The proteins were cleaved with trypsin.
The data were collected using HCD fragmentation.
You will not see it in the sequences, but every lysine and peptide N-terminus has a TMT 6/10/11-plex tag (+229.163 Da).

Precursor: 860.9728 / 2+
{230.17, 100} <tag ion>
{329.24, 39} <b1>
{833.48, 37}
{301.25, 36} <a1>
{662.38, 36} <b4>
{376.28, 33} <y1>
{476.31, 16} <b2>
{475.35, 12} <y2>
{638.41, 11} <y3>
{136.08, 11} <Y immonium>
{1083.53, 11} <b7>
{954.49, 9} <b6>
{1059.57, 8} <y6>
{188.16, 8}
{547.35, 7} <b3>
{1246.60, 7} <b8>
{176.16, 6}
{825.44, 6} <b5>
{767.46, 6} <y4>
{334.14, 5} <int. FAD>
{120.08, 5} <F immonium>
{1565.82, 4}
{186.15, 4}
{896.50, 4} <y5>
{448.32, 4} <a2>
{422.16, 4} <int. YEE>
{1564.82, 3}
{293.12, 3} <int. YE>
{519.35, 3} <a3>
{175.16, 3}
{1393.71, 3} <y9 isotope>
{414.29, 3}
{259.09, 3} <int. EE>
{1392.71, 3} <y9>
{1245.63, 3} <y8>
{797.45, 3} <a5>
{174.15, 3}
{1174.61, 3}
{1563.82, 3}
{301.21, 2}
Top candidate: VFADYEEYVK - almost certain, 99%
Monoisotopic mass: 1719.9125 Da
Mass error: +10.8 ppm
Cleavages seen: 9 of 9
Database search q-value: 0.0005